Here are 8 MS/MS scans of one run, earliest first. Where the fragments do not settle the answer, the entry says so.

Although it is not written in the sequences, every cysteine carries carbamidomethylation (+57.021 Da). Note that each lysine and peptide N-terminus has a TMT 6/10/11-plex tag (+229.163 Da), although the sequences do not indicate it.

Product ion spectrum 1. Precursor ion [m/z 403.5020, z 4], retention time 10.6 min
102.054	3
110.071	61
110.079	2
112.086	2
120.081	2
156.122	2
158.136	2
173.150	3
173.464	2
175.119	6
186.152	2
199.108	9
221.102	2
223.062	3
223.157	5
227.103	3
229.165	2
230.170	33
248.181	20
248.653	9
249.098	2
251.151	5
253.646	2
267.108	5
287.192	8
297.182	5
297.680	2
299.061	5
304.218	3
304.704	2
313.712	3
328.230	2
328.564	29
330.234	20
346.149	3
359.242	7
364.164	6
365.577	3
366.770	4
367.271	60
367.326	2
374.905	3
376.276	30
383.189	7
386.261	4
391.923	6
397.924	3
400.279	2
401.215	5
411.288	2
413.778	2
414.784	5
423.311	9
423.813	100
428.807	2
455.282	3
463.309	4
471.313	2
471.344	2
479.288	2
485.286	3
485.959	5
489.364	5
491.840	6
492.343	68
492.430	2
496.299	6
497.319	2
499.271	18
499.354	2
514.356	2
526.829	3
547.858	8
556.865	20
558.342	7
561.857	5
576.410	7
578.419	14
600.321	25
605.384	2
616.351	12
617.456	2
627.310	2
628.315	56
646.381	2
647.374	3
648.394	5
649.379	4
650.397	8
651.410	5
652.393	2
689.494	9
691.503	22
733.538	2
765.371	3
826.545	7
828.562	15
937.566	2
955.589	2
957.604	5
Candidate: GDPEHLKK
Match probability: 95%
Other candidates: none
Identified fragments:
- 102.054: imm(E)
- 110.071: imm(H)
- 199.108: internal PE-CO
- 223.157: internal HL-CO
- 227.103: internal PE
- 230.170: whole tag
- 249.098: internal EH-H2O
- 251.151: internal HL
- 267.108: internal EH
- 287.192: b1
- 328.564: y4+++
- 346.149: internal PEH-H2O
- 364.164: internal PEH
- 367.271: y2++
- 376.276: y1
- 383.189: b5++
- 423.813: y3++
- 492.343: y4++
- 499.271: b3
- 547.858: y5-H2O++
- 556.865: y5++
- 600.321: a4
- 628.315: b4
- 733.538: y2
- 765.371: b5

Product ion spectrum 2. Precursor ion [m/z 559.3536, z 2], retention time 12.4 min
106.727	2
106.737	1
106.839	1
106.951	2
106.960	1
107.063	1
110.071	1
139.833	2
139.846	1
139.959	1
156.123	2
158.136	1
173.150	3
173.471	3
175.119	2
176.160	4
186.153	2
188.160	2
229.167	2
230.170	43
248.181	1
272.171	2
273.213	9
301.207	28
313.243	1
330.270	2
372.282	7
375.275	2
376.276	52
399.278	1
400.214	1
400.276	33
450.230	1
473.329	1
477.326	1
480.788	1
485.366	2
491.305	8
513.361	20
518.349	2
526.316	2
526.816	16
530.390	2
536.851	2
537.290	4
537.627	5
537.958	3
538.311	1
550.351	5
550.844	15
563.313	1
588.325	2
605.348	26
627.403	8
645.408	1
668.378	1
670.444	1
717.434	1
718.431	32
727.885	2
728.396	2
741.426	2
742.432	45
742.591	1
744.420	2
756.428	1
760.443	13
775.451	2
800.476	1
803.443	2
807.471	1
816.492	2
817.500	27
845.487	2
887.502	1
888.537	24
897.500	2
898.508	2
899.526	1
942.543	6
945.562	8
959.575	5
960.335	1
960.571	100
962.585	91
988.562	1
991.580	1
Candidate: no confident match

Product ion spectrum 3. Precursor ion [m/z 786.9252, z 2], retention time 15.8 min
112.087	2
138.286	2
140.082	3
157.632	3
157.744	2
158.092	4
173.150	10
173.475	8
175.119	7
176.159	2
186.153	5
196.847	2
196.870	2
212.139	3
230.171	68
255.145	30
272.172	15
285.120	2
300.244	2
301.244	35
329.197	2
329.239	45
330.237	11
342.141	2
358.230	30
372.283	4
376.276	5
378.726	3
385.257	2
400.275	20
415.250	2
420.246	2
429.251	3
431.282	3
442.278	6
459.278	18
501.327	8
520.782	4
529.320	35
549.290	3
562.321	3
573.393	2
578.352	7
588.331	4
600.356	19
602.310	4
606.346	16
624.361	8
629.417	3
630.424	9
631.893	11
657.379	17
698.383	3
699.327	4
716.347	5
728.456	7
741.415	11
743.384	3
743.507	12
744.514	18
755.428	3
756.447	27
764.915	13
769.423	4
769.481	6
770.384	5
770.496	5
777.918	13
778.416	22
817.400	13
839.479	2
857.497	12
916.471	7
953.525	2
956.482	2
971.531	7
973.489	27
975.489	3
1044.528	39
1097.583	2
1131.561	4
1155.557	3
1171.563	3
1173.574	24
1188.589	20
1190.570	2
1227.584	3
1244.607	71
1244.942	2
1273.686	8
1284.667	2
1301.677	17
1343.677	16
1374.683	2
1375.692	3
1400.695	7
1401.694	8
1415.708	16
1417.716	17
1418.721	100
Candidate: VAEAGVTNCGLPR
Match probability: 99%
Other candidates: none
Identified fragments:
- 112.087: imm(R-NH3)
- 158.092: y1-NH3
- 175.119: y1
- 230.171: whole tag
- 255.145: y2-NH3
- 272.172: y2
- 301.244: a1
- 329.239: b1
- 372.283: a2
- 385.257: y3
- 400.275: b2
- 442.278: y4
- 501.327: a3
- 529.320: b3
- 600.356: b4
- 602.310: y5
- 657.379: b5
- 699.327: y6-NH3
- 716.347: y6
- 728.456: a6
- 756.447: b6
- 777.918: p-H2O++
- 778.416: p-NH3++
- 817.400: y7
- 839.479: b7-H2O
- 857.497: b7
- 916.471: y8
- 953.525: b8-H2O
- 971.531: b8
- 973.489: y9
- 1044.528: y10
- 1131.561: b9
- 1155.557: y11-H2O
- 1171.563: b10-NH3
- 1173.574: y11
- 1188.589: b10
- 1227.584: y12-NH3
- 1244.607: y12
- 1273.686: a11
- 1301.677: b11

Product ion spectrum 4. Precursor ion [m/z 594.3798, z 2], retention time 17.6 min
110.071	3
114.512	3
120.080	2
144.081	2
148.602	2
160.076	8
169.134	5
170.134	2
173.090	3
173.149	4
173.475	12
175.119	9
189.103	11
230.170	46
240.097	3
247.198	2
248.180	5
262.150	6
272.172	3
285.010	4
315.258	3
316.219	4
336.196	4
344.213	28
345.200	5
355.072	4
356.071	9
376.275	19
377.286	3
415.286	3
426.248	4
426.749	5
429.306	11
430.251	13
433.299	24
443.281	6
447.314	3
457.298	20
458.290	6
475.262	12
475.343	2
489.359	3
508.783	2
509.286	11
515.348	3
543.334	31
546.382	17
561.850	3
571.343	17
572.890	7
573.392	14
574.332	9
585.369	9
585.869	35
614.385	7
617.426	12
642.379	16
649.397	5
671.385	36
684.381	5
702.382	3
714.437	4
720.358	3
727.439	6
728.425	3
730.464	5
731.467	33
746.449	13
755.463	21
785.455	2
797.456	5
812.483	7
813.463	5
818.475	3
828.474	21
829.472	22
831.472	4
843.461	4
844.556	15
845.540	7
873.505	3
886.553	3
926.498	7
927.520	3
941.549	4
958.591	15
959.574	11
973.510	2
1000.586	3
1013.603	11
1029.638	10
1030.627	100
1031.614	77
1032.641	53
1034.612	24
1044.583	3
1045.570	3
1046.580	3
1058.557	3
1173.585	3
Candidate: NINALGK
Match probability: 90%
Other candidates: none
Identified fragments:
- 230.170: whole tag
- 316.219: a1
- 344.213: b1
- 376.275: y1
- 415.286: y2-H2O
- 429.306: a2
- 433.299: y2
- 457.298: b2
- 546.382: y3
- 571.343: b3
- 585.369: p-H2O++
- 585.869: p-NH3++
- 614.385: a4
- 617.426: y4
- 642.379: b4
- 714.437: y5-NH3
- 731.467: y5
- 755.463: b5
- 812.483: b6
- 844.556: y6

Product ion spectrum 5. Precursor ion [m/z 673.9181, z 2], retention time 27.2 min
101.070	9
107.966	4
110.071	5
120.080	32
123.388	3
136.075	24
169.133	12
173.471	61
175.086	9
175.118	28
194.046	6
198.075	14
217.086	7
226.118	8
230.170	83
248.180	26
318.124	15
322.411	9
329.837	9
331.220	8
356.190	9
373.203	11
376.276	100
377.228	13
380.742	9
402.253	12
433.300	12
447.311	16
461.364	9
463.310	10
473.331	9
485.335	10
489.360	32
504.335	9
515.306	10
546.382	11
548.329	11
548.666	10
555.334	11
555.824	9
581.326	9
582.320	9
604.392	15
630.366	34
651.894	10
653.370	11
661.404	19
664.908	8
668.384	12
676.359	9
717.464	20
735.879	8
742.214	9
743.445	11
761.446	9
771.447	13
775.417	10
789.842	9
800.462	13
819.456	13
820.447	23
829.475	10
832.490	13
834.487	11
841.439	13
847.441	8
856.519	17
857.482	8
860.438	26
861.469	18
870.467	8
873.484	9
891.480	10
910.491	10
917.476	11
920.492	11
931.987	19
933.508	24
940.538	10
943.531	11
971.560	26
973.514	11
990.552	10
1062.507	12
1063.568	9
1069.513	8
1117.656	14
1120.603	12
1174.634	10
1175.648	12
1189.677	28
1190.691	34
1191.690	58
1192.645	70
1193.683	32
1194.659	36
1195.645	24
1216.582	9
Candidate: TALDLIDK
Match probability: 90%
Other candidates: none
Identified fragments:
- 230.170: whole tag
- 331.220: b1
- 376.276: y1
- 402.253: b2
- 604.392: y3
- 630.366: b4
- 664.908: p-H2O++
- 717.464: y4
- 743.445: b5
- 832.490: y5
- 856.519: b6
- 971.560: b7

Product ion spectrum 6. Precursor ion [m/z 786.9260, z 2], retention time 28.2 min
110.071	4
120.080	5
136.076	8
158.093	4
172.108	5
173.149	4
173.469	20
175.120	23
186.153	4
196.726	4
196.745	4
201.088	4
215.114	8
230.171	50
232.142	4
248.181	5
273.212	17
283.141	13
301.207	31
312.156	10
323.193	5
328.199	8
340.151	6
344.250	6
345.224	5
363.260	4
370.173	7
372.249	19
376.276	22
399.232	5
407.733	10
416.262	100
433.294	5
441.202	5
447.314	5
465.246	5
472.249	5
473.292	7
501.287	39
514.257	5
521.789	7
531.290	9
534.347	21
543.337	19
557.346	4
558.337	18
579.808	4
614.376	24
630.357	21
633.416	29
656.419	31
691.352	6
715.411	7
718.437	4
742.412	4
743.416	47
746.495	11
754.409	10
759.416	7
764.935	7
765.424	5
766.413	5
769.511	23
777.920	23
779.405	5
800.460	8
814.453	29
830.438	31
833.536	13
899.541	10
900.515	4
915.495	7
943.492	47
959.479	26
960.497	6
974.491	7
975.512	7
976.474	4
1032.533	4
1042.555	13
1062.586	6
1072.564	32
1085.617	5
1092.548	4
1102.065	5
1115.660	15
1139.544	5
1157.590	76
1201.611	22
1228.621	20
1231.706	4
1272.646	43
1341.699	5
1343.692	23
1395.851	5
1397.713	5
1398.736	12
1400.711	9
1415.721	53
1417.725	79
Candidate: AAELEAEVDALGR
Match probability: 99%
Other candidates: none
Identified fragments:
- 158.093: y1-NH3
- 175.120: y1
- 201.088: internal AE
- 215.114: y2-NH3
- 230.171: whole tag
- 232.142: y2
- 273.212: a1
- 301.207: b1
- 328.199: y3-NH3
- 344.250: a2
- 345.224: y3
- 372.249: b2
- 399.232: y4-NH3
- 416.262: y4
- 473.292: a3
- 501.287: b3
- 514.257: y5-NH3
- 531.290: y5
- 614.376: b4
- 630.357: y6
- 743.416: b5
- 777.920: p-H2O++
- 814.453: b6
- 830.438: y8
- 915.495: a7
- 943.492: b7
- 959.479: y9
- 1042.555: b8
- 1072.564: y10
- 1157.590: b9
- 1201.611: y11
- 1228.621: b10
- 1272.646: y12
- 1341.699: b11
- 1398.736: b12

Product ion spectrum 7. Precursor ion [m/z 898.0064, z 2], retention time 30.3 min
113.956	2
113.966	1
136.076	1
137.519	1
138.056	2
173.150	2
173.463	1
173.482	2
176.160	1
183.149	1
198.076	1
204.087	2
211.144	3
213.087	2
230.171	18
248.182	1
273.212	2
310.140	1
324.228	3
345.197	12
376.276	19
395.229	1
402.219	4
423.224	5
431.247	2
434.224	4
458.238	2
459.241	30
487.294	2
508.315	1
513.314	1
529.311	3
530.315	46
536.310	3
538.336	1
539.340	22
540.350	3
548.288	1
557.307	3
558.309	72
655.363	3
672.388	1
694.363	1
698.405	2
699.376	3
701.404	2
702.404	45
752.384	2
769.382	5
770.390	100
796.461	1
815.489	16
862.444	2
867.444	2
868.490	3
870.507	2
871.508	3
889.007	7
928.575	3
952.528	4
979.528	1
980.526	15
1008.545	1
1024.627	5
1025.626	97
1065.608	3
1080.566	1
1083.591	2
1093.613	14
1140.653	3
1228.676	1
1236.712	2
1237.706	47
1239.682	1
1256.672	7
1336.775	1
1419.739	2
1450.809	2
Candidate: DGGVPDPLIYYK
Match probability: 99%
Other candidates: none
Identified fragments:
- 136.076: imm(Y)
- 183.149: internal PL-CO
- 211.144: internal PL
- 213.087: internal PD
- 230.171: whole tag
- 310.140: internal PDP
- 324.228: internal PLI
- 345.197: b1
- 376.276: y1
- 402.219: b2
- 423.224: internal PDPL
- 431.247: a3
- 459.241: b3
- 487.294: internal PLIY
- 513.314: y6++
- 530.315: a4
- 536.310: internal PDPLI
- 539.340: y2
- 558.309: b4
- 655.363: b5
- 699.376: internal PDPLIY
- 702.404: y3
- 752.384: b6-H2O
- 770.390: b6
- 815.489: y4
- 867.444: b7
- 889.007: p-H2O++
- 928.575: y5
- 952.528: a8
- 980.526: b8
- 1025.626: y6
- 1093.613: b9
- 1140.653: y7
- 1228.676: a10
- 1237.706: y8
- 1256.672: b10
- 1336.775: y9
- 1419.739: b11
- 1450.809: y11

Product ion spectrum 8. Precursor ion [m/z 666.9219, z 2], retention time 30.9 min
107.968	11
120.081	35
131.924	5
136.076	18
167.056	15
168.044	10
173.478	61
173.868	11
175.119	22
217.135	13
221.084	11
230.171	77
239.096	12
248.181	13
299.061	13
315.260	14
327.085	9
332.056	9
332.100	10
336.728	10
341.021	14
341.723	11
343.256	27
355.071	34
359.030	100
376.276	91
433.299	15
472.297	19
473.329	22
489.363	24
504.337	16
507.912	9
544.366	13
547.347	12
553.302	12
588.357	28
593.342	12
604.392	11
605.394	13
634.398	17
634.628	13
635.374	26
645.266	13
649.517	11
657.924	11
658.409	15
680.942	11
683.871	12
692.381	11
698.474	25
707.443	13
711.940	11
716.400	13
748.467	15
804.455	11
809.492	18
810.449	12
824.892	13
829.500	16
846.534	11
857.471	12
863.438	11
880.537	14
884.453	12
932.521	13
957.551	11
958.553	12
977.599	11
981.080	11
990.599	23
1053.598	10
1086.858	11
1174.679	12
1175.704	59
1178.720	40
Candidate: IELLMQK
Match probability: 85%
Other candidates: none
Identified fragments:
- 230.171: whole tag
- 315.260: a1
- 343.256: b1
- 376.276: y1
- 472.297: b2
- 504.337: y2
- 635.374: y3
- 657.924: p-H2O++
- 658.409: p-NH3++
- 698.474: b4
- 748.467: y4
- 829.500: b5
- 957.551: b6
- 958.553: b6 isotope
- 990.599: y6

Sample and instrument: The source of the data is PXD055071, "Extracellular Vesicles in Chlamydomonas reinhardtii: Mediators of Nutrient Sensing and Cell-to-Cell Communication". Organism(s): Chlamydomonas reinhardtii. Conditions of this sample: material: extracellular vesicles from culture medium. The peptides come from proteins digested with trypsin. The fragmentation method was HCD, and the measurements were made on Orbitrap Fusion.